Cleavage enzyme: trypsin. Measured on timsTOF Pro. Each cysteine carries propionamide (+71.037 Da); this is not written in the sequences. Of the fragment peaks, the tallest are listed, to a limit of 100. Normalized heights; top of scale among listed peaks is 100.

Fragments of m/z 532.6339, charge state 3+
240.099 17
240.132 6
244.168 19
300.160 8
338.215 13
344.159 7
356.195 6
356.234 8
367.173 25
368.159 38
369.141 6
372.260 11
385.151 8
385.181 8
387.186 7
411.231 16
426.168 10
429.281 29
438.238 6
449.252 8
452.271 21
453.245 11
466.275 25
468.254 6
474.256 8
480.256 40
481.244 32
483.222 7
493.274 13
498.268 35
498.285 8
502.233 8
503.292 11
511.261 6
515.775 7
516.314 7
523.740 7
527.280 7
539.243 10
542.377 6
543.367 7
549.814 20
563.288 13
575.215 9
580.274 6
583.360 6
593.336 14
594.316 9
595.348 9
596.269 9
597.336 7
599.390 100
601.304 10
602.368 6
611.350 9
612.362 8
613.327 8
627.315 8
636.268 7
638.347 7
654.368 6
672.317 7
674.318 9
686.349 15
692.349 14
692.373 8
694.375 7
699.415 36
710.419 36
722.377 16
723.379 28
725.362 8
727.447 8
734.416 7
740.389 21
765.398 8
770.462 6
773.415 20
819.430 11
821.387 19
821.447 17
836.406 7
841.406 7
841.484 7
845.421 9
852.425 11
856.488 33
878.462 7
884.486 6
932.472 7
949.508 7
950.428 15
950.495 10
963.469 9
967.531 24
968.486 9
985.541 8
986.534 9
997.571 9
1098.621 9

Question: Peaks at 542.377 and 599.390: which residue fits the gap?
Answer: The peaks are 57.013 apart, matching glycine (G) with residue mass 57.021.

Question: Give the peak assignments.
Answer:
y2 +PK: 244.168
y3 +K: 372.260
y4 +G: 429.281
y5 +L: 542.377
y6 +G: 599.390
y7 +Q: 727.447
y8 +E: 856.488
y9 +E: 985.541
y9^2+: 493.274
y10 +L: 1098.621
y10^2+: 549.814
y13^2+ +QQI: 734.416
b3 +QQQ: 385.181
b4 +I: 498.268
b5 +L: 611.350
b6 +E: 740.389
y7-NH3: 710.419
y9-H2O: 967.531
y9-NH3: 968.486
y11-H2O^2+: 597.336
b2-NH3: 240.099
b3-H2O: 367.173
b3-NH3: 368.159
b4-H2O: 480.256
b4-NH3: 481.244
b5-H2O: 593.336
b5-NH3: 594.316
b6-H2O: 722.377
b6-NH3: 723.379
b7-NH3: 852.425
a5: 583.360
internal QGLG: 356.195

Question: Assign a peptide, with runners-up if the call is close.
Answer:
- QQQILEEQGLGKPK, probability 0.99